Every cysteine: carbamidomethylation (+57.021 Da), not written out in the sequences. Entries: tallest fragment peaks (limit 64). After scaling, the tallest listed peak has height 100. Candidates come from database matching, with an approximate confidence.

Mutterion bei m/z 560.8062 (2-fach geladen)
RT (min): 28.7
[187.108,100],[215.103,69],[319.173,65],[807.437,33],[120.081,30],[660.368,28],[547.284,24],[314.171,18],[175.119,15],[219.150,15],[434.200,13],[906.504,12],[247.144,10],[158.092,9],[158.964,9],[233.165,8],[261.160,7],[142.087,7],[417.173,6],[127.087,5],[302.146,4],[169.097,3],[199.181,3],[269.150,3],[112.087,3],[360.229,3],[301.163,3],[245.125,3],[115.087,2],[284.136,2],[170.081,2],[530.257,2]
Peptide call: DVVFLIDGSR (near certain, 99%)
Mods: none | Monoisotopic mass: 1119.5924 Da | Explained intensity: 93% | Bonds covered: 7 of 9 | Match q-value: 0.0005 | From protein: Collagen alpha-3(VI) chain (Col6a3, E9PWQ3) | Order not fixed by the main ion series: D1-V2, G8-S9
What each peak is: 175.119 y1; 319.173 y3; 434.200 y4; 547.284 y5; 660.368 y6; 807.437 y7; 906.504 y8; 215.103 b2; 314.171 b3; 158.092 y1-NH3; 245.125 y2-NH3; 301.163 y3-H2O; 302.146 y3-NH3; 417.173 y4-NH3; 530.257 y5-NH3; 187.108 a2; 219.150 internal VF-CO; 233.165 internal FL-CO; 247.144 internal VF; 261.160 internal FL; 360.229 internal VFL; 112.087 R-NH3 immonium; 120.081 F immonium

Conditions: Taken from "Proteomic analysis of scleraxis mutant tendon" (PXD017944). This one is from Mus musculus. Proteolysis: trypsin. Note that the instrument was Q Exactive.